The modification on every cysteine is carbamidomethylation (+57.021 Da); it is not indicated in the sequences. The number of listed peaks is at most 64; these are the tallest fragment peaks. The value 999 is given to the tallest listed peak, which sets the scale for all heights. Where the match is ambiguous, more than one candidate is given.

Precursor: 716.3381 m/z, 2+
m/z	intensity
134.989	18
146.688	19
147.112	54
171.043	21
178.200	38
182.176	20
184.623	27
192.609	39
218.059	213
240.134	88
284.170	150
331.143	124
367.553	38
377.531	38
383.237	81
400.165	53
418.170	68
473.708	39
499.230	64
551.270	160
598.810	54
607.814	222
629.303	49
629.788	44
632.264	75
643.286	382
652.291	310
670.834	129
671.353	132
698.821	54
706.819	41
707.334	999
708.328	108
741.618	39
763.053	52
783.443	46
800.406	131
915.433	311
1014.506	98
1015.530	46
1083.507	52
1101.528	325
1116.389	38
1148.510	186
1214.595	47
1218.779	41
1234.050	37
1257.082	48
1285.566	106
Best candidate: GCISVDECKVHK (prob. 99%)
Formula: C58H98N18O20S2 | Matched intensity: 73% | Cleavages seen: 9 of 11 | Order taken from the database: G1-C2, C8-K9
Peak labels: y1 147.112, b2 218.059, y2 284.170, b3 331.143, y3 383.237, b4-H2O 400.165, b4 418.170, b5-H2O 499.230, y9(2+) 551.270, y10-H2O(2+) 598.810, y10(2+) 607.814, b6 632.264, b11(2+) 643.286, y5 671.353, precursor-H2O(2+) 707.334, y6 800.406, y7 915.433, y8 1014.506, y9-H2O 1083.507, y9 1101.528, b10 1148.510, b11 1285.566

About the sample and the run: Experimental condition: run type: standard. Method used for fragmentation: HCD. The sample consists of synthetic peptides.